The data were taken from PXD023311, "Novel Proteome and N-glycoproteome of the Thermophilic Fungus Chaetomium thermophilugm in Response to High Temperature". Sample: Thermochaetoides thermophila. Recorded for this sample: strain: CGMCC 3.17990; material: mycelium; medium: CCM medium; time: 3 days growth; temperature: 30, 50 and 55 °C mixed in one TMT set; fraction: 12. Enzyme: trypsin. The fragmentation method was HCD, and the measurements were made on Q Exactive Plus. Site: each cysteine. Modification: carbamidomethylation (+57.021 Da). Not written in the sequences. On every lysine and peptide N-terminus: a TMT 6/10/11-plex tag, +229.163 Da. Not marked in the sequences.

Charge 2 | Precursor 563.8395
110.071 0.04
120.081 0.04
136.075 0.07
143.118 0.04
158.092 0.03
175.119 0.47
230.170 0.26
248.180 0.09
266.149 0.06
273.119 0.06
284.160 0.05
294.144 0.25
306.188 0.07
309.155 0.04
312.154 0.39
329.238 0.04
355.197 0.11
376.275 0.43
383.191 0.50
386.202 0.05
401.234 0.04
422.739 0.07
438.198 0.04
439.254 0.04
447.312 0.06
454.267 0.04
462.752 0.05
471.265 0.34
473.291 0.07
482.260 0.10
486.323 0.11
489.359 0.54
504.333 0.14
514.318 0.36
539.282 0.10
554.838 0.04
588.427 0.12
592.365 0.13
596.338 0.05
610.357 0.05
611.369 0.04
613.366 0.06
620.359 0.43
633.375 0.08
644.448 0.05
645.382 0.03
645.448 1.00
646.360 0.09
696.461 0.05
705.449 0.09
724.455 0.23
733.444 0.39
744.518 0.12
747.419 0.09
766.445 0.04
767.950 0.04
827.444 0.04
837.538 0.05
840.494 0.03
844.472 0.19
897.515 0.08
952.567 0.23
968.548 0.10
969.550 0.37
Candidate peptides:
#1 GGGLPLLDR: very high, 99%
Molecular formula: C47[13C]4H88N13[15N]O14
Error: -5.7 ppm
Matched intensity: 23%
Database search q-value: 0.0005
Source protein: Cholesterol oxidase (CTHT_0027980, G0S7F7)
Organism: Chaetomium thermophilum
Precursor neutral mass: 1125.664 Da
Order taken from the database: none
Marked peaks: 158.092 [y1-NH3] | 175.119 [y1] | 230.170 [cleaved tag] | 273.119 [y2-NH3] | 386.202 [y3-NH3] | 401.234 [b3] | 486.323 [a4] | 514.318 [b4] | 554.838 [prec-H2O(2+)] | 596.338 [y5-NH3] | 611.369 [b5] | 613.366 [y5] | 696.461 [a6] | 724.455 [b6] | 766.445 [y7-NH3] | 837.538 [b7] | 840.494 [y8] | 952.567 [b8]